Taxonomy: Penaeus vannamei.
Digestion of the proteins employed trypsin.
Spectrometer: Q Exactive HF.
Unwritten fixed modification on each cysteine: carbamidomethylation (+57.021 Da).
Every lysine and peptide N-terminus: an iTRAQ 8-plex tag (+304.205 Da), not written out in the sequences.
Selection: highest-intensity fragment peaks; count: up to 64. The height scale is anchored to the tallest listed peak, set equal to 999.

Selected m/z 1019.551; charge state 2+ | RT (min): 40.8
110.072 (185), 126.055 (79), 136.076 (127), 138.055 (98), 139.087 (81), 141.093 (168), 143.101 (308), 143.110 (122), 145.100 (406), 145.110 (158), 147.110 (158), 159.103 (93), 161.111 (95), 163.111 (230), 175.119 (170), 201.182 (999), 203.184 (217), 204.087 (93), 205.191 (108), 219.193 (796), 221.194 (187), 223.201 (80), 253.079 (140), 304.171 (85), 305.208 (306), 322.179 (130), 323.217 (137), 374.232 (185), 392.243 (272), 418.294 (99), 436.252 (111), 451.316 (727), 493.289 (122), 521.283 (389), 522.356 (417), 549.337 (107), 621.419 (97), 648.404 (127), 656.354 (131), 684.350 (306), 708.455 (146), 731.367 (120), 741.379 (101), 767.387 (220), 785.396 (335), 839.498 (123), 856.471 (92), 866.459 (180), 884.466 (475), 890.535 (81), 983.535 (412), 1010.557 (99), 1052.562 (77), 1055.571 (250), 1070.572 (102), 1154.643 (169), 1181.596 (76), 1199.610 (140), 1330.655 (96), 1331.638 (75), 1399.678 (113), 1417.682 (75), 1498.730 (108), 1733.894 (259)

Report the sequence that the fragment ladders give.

The 2+ precursor at m/z 1019.551 corresponds to a neutral mass of 2037.087 Da.

The y-ion series, read from the C-terminus, with a start of 19.018 (water plus a proton):
y1 451.316: +432.298 = K(+304.21)
y2 522.356: +71.040 = A
y3 621.419: +99.063 = V
y4 708.455: +87.036 = S
y5 839.498: +131.043 = M
y7 1055.571: +216.073 = possibly D + T, or E + S (order not shown)
y8 1154.643: +99.072 = V
From the last y ion up to MH+: 883.45 = an unread stretch

b series, reading in from the N-terminus, initial value a proton (1.007):
b1 392.243: +391.236 = S with the terminal +304.21
b2 521.283: +129.040 = E
b3 684.350: +163.067 = Y
b4 785.396: +101.046 = T
b5 884.466: +99.070 = V
b6 983.535: +99.069 = V
b7 1070.572: +87.037 = S
b8 1199.610: +129.038 = E
b9 1330.655: +131.045 = M
b10 1417.682: +87.027 = S
From the last b ion to the whole peptide (MH+, less water): 602.40 = an unread stretch

The sequence assigned to this spectrum is SEYTVVSEMSVAK, and its computed mass is 2037.091 Da.

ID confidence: 99%
Assigned peaks: 136.076 = immonium Y, 392.243 = b1, 451.316 = y1, 493.289 = a2, 521.283 = b2, 522.356 = y2, 621.419 = y3, 656.354 = a3, 684.350 = b3, 708.455 = y4, 767.387 = b4-H2O, 785.396 = b4, 839.498 = y5, 856.471 = a5, 866.459 = b5-H2O, 884.466 = b5, 983.535 = b6, 1010.557 = precursor-H2O^2+, 1052.562 = b7-H2O, 1055.571 = y7, 1070.572 = b7, 1154.643 = y8, 1181.596 = b8-H2O, 1199.610 = b8, 1330.655 = b9, 1399.678 = b10-H2O, 1417.682 = b10, 1498.730 = b11-H2O